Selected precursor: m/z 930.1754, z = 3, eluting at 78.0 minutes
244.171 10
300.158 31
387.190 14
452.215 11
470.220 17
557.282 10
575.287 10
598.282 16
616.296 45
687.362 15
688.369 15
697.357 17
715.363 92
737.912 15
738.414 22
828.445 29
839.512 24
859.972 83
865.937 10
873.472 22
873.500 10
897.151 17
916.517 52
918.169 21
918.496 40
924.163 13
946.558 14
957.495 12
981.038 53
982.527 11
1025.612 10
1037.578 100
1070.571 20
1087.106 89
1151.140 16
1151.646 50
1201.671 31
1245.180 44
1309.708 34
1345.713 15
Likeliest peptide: VAESTQVLELPFKGDDITM[+31.9898]VLILPK
Match confidence: 0.40
Also possible: something unlisted 0.60
Annotation:
300.158 b3
387.190 b4
470.220 b5-H2O
598.282 b6-H2O
616.296 b6
697.357 b7-H2O
715.363 b7
737.912 y13++
738.414 y13++ isotope
828.445 b8
859.972 y15++
873.472 y23+++
897.151 y24+++
916.517 y16++
924.163 parent-H2O+++
946.558 y8
957.495 b9
981.038 y17++
1037.578 y18++
1070.571 b10
1087.106 y19++
1151.140 y20++
1201.671 y21++
1245.180 y22++
1309.708 y23++

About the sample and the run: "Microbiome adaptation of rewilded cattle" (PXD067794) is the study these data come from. Sample origin: Bos taurus. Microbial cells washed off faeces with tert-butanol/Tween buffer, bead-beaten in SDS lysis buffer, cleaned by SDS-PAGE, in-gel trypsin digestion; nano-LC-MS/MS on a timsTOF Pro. Recorded for this sample: material: feces; setting: rewilded free-ranging herd, forest and coastal foraging; extract: microbial cell protein, in-gel tryptic digest. The peptides come from proteins digested with trypsin. The experiment used timsTOF Pro as its mass spectrometer.